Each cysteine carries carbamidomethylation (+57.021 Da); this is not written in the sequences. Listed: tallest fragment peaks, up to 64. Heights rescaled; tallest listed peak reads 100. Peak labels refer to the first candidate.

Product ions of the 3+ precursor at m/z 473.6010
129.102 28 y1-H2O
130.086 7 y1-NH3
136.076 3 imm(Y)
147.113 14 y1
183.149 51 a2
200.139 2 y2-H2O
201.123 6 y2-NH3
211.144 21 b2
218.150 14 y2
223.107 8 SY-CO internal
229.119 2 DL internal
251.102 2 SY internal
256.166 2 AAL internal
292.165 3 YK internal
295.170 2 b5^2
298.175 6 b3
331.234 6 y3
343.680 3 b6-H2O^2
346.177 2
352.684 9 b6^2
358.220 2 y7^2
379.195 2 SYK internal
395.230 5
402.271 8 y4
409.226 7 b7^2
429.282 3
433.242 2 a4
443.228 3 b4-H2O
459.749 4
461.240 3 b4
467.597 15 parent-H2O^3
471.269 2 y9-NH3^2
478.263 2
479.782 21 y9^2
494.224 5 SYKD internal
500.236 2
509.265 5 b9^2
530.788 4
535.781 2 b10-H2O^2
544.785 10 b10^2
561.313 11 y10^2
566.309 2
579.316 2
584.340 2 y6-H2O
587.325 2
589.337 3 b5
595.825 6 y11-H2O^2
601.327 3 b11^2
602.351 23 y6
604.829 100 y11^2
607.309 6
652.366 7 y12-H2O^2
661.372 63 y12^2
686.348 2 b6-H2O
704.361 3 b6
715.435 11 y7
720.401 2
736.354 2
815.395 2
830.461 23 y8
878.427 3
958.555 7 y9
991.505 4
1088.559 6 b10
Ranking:
#1 PLSYKDLEAALAK, probability 0.99
PTMs: none
Elemental formula: C65H107N15O20
Theoretical neutral mass: 1417.7817 Da
Precursor mass error: -0.4 ppm
Bonds covered: 11 of 12
Observed mass: 1417.781 Da

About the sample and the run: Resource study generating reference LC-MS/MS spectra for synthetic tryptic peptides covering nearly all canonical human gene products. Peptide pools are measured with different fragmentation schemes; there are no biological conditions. The sample: run type: standard. The fragmentation method was HCD. Source: synthetic peptides.